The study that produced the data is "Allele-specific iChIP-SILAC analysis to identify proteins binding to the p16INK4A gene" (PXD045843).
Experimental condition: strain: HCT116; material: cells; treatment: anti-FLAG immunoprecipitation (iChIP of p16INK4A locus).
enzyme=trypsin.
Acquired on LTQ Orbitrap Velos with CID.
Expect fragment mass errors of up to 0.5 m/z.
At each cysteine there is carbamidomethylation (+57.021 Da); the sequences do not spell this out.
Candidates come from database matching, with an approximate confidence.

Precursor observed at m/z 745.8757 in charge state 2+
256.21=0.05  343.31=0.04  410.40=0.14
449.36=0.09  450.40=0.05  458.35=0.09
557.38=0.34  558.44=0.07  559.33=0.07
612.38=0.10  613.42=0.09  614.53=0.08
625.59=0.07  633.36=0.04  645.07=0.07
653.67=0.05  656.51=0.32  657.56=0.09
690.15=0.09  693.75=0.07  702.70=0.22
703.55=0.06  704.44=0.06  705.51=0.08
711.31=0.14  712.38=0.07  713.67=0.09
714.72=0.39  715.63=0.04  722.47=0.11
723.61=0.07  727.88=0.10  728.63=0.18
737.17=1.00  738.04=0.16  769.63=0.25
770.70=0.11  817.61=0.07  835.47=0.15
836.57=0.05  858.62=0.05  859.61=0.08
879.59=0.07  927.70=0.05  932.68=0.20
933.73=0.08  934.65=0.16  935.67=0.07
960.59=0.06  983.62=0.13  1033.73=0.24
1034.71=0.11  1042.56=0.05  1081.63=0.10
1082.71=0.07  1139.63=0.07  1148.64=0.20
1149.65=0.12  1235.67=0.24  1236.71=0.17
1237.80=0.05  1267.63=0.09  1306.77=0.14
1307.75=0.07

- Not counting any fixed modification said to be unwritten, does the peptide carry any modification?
  Yes. Modification entry: a heavy SILAC label on K14.

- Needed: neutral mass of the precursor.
  1489.737 Da, the result of (m/z minus 1.00728) times 2.

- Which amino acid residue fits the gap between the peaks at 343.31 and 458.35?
  With a residue mass of 115.03, aspartate (D) matches the gap of 115.04.

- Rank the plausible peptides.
  SPASDTYIVFGEAK[Label:13C(6)] (99%)

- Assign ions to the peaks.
  256.21 = b3; 343.31 = b4; 410.40 = y4; 458.35 = b5; 557.38 = y5; 558.44 = y5 isotope; 559.33 = b6; 656.51 = y6; 657.56 = y6 isotope; 702.70 = y13^2+; 704.44 = b7-H2O; 722.47 = b7; 737.17 = prec-H2O^2+; 769.63 = y7; 770.70 = y7 isotope; 817.61 = b8-H2O; 835.47 = b8; 836.57 = b8 isotope; 932.68 = y8; 933.73 = y8 isotope; 934.65 = b9; 935.67 = b9 isotope; 1033.73 = y9; 1034.71 = y9 isotope; 1081.63 = b10; 1082.71 = b10 isotope; 1148.64 = y10; 1149.65 = y10 isotope; 1235.67 = y11; 1236.71 = y11 isotope; 1267.63 = b12; 1306.77 = y12; 1307.75 = y12 isotope

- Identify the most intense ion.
  The peak at m/z 737.17 is prec-H2O^2+: the whole peptide after loss of water.

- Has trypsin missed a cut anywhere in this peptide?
  None present.

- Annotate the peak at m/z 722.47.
  m/z 722.47 represents b7, namely the first 7 residues (SPASDTY), charge 1+.